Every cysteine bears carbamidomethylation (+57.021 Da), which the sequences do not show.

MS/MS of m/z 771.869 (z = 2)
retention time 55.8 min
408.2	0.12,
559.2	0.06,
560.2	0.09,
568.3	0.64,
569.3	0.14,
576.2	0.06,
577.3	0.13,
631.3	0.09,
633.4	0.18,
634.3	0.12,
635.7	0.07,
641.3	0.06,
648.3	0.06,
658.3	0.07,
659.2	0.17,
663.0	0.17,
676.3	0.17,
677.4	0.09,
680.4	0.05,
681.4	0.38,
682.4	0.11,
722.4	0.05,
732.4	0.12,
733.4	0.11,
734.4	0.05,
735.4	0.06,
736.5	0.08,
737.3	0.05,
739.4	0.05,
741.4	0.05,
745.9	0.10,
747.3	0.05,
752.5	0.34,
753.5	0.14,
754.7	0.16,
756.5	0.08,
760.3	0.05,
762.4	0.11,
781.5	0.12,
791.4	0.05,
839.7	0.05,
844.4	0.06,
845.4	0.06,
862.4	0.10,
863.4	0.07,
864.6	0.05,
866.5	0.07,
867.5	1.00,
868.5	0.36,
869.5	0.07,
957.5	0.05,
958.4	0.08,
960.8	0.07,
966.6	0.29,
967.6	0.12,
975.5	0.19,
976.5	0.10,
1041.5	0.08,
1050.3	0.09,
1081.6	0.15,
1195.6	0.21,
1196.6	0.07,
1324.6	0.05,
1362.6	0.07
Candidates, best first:
1. AFENDVDALCNLR(+6.02) 0.99
Modified residues: a heavy SILAC label on R13; Chemical formula: C58[13C]6H101N19O23S; Calculated mass: 1541.7240 Da; Intensity explained: 73%; Cleavages seen: 11 of 12; Measured neutral mass: 1541.723 Da
Annotated peaks: 408.2 -> y(3), 559.2 -> b(5)-H2O, 560.2 -> b(5)-NH3, 568.3 -> y(4), 569.3 -> y(4) isotope, 577.3 -> b(5), 648.3 -> a(6), 658.3 -> b(6)-H2O, 659.2 -> b(6)-NH3, 663.0 -> y(11) 2+, 676.3 -> b(6), 677.4 -> b(6) isotope, 681.4 -> y(5), 682.4 -> y(5) isotope, 735.4 -> y(6)-NH3, 736.5 -> y(12) 2+, 752.5 -> y(6), 753.5 -> y(6) isotope, 791.4 -> b(7), 844.4 -> b(8)-H2O, 845.4 -> b(8)-NH3, 862.4 -> b(8), 863.4 -> b(8) isotope, 867.5 -> y(7), 868.5 -> y(7) isotope, 957.5 -> b(9)-H2O, 958.4 -> b(9)-NH3, 966.6 -> y(8), 967.6 -> y(8) isotope, 975.5 -> b(9), 976.5 -> b(9) isotope, 1081.6 -> y(9), 1195.6 -> y(10), 1196.6 -> y(10) isotope, 1324.6 -> y(11), 1362.6 -> b(12)

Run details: organism=Homo sapiens. Sample details: strain: SiHa; material: cell lysate streptavidin pull-down eluate; time: 24 h after transfection; extract: streptavidin affinity purification; silac mix: SBP-IFITM1 pull-down vs SBP-empty vector pull-down. Digestion of the proteins employed trypsin. Fragment spectra were generated by CID and measured on LTQ Orbitrap Elite. Fragment m/z values are accurate only to about 0.5.